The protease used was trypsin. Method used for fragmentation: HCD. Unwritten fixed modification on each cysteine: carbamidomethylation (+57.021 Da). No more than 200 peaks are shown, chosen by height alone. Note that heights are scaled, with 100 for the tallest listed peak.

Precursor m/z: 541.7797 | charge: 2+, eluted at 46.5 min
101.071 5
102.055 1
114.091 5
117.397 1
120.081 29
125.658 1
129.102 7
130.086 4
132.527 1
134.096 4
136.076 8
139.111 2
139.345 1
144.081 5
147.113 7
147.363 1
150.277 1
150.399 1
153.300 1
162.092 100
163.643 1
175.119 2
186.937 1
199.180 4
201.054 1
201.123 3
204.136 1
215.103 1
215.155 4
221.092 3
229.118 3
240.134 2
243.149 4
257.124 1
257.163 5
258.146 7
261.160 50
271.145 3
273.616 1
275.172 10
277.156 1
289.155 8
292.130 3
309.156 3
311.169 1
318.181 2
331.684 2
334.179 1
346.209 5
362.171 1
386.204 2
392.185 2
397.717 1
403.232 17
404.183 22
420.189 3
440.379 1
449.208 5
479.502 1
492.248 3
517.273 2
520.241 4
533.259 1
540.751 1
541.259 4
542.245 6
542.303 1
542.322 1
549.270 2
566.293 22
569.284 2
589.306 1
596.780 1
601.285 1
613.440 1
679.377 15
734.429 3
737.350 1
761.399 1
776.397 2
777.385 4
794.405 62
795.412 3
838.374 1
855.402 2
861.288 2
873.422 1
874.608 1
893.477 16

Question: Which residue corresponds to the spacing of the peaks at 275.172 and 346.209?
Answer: For a gap of 71.037, the match is alanine (A), with residue mass 71.037.

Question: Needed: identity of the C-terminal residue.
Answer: The residue is lysine (K).

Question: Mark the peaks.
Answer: {"147.113": "y1", "275.172": "y2", "346.209": "y3", "403.232": "y4", "566.293": "y5", "679.377": "y6", "794.405": "y7", "893.477": "y8", "289.155": "b2", "404.183": "b3", "517.273": "b4", "737.350": "b6", "129.102": "y1-H2O", "130.086": "y1-NH3", "257.163": "y2-H2O", "258.146": "y2-NH3", "386.204": "y4-NH3", "549.270": "y5-NH3", "331.684": "y6-NH3++", "776.397": "y7-H2O", "777.385": "y7-NH3", "271.145": "b2-H2O", "162.092": "a1", "261.160": "a2", "201.123": "int(DL-CO)", "215.103": "int(VD)", "221.092": "int(YG)", "229.118": "int(DL)", "257.124": "int(GAQ)", "277.156": "int(LY)", "292.130": "int(YGA)", "334.179": "int(LYG)", "392.185": "int(DLY)", "420.189": "int(YGAQ)", "101.071": "immonium Q", "120.081": "immonium F", "136.076": "immonium Y", "795.412": "y7 isotope"}

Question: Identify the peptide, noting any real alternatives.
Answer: (+42.01)-FVDLYGAQK, 0.99